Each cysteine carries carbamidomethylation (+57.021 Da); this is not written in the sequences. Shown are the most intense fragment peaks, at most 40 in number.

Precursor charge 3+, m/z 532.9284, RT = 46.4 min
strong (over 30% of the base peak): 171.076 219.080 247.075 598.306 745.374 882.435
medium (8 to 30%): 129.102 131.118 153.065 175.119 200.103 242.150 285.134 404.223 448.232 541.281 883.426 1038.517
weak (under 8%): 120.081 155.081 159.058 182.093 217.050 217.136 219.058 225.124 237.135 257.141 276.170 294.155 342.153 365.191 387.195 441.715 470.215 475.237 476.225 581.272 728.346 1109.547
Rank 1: DMLQAGVHFGHQTR
Probability correct: 0.99
Mods: none
Molecular formula: C68H105N23O20S
Precursor mass error: +0.4 ppm
Explained intensity: 67%
Bond coverage: 10 of 13
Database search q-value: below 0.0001
Source protein: Small ribosomal subunit protein uS2 (rpsB, B4F2D3)
Residues: 8-21
Species: Proteus mirabilis
Measured neutral mass: 1595.763 Da
Ion assignments:
m/z 175.119: y(1)
m/z 276.170: y(2)
m/z 404.223: y(3)
m/z 541.281: y(4)
m/z 598.306: y(5)
m/z 745.374: y(6)
m/z 882.435: y(7)
m/z 441.715: y(7)^2
m/z 1038.517: y(9)
m/z 1109.547: y(10)
m/z 247.075: b(2)
m/z 387.195: y(3)-NH3
m/z 581.272: y(5)-NH3
m/z 728.346: y(6)-NH3
m/z 342.153: b(3)-H2O
m/z 470.215: b(4)-H2O
m/z 219.080: a(2)
m/z 200.103: internal QA
m/z 237.135: internal VH
m/z 242.150: internal LQ
m/z 257.141: internal HF-CO
m/z 285.134: internal HF
m/z 294.155: internal GVH
m/z 365.191: internal AGVH
m/z 120.081: immonium F

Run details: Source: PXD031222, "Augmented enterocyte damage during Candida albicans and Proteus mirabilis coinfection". The study covers Candida albicans and Proteus mirabilis HI4320. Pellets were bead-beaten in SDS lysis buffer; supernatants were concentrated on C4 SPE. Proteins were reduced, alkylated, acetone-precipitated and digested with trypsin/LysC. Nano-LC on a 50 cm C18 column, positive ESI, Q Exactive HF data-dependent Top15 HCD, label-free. Experimental condition: strain: HI4320; medium: KBM cell culture medium; treatment: none (unconditioned medium); time: 5 h. Protein digestion was performed with trypsin. For these measurements the instrument was Q Exactive HF.